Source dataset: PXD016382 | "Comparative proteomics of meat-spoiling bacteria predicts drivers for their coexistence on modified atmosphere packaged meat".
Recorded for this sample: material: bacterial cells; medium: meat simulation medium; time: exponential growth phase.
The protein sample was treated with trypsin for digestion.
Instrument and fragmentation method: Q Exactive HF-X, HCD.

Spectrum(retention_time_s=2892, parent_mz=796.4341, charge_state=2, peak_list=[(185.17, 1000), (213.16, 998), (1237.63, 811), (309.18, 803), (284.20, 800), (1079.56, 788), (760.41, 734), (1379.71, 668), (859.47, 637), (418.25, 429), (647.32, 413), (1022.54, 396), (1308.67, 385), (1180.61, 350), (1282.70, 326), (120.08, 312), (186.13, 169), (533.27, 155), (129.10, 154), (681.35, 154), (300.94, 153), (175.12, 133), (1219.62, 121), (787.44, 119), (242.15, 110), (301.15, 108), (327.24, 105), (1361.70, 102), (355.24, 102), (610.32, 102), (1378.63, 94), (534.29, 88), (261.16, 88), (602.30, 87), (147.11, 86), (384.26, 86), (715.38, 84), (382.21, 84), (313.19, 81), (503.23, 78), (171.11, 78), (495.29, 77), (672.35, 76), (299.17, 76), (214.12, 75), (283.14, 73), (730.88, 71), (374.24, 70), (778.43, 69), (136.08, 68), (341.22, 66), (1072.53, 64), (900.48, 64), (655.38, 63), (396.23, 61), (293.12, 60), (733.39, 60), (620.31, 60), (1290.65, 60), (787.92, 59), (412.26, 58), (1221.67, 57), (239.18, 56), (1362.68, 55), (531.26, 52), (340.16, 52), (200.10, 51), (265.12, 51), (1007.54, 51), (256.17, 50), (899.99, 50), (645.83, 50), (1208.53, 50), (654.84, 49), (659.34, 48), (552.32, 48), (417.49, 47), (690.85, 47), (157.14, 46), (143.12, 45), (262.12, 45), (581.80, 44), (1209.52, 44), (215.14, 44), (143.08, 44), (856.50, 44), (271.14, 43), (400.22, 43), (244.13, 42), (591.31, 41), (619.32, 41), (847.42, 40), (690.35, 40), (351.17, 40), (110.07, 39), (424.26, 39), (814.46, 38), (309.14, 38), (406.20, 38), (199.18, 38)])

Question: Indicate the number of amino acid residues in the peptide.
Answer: 16 amino acid residues.

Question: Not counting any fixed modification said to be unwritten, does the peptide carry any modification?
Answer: No modification to report.

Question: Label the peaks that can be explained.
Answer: 175.12 (y1 +R); 418.25 (y4 +GSV); 533.27 (y5 +D); 647.32 (y6 +N); 760.41 (y7 +L); 859.47 (y8 +V); 1022.54 (y9 +Y); 1079.56 (y10 +G); 1180.61 (y11 +T); 1237.63 (y12 +G); 619.32 (y12²⁺); 1308.67 (y13 +A); 654.84 (y13²⁺); 1379.71 (y14 +A); 690.35 (y14²⁺); 213.16 (b2 +IV); 284.20 (b3 +A); 355.24 (b4 +A); 412.26 (b5 +G); 581.80 (y11-H2O²⁺); 1219.62 (y12-H2O); 610.32 (y12-H2O²⁺); 645.83 (y13-H2O²⁺); 1361.70 (y14-H2O); 1362.68 (y14-NH3); 681.35 (y14-H2O²⁺); 730.88 (y15-H2O²⁺); 495.29 (b6-H2O); 552.32 (b7-H2O); 715.38 (b8-H2O); 814.46 (b9-H2O); 185.17 (a2); 327.24 (a4); 384.26 (a5); 787.92 (precursor-NH3²⁺); 143.08 (int. AA); 143.12 (int. VA-CO); 171.11 (int. VA); 200.10 (int. AAG); 242.15 (int. VAA); 244.13 (int. GSV); 299.17 (int. VAAG); 301.15 (int. AAGT); 136.08 (immonium Y); 690.85 (y14²⁺ M+1)

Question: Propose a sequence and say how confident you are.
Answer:
  IVAAGTGYVLNDGSVR - very strong